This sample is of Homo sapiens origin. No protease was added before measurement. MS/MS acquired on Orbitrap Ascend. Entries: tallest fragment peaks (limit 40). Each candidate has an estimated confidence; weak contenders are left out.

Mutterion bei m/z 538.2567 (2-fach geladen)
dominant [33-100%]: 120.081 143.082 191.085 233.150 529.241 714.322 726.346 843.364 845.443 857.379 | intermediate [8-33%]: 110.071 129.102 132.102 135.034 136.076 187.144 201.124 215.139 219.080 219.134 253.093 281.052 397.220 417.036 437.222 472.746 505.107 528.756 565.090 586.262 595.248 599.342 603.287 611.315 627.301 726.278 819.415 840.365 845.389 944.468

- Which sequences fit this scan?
  HDYLGQETL - 0.99

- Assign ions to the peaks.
  843.364 b7; 714.322 b6; 529.241 b4; 233.150 y2; 253.093 b2; 132.102 y1; 110.071 immonium H; 586.262 b5; 215.139 y2-H2O; 136.076 immonium Y

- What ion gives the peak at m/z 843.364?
  It is b7 at m/z 843.364: the first 7 residues (HDYLGQE), charge 1+.

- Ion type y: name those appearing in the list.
  y1 and y2.